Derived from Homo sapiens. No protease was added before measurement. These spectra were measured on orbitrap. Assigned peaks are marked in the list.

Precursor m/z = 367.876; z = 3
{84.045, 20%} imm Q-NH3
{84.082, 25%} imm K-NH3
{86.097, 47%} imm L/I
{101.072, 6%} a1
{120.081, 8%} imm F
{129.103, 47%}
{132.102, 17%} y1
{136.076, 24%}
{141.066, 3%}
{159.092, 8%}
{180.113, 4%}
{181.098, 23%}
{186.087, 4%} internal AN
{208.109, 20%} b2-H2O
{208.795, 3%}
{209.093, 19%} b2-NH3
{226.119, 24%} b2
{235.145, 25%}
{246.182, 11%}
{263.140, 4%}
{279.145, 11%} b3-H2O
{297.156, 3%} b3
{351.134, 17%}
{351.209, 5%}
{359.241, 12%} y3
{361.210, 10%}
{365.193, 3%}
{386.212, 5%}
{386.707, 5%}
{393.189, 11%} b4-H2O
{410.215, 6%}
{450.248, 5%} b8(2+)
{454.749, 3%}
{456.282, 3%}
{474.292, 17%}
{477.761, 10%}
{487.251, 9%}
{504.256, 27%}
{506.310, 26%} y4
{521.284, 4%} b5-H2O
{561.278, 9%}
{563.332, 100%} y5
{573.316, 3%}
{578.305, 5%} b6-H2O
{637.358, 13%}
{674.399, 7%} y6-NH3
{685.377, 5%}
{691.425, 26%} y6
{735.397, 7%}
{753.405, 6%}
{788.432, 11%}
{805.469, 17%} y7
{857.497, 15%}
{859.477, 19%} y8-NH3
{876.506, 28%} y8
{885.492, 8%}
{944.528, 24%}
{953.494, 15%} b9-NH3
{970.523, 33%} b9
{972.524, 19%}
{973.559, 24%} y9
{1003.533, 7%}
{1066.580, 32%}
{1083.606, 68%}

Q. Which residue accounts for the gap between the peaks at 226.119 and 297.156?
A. The residue mass of alanine (A) is 71.037, which matches the gap of 71.037.

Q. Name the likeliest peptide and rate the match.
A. QPANKGFRAL
Confidence in the match: 99%
Other candidates: nothing close

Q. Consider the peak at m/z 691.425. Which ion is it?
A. The annotation at m/z 691.425 is y6, which stands for the last 6 residues (KGFRAL), charge 1+.

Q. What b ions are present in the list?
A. b2, b3, b8 and b9.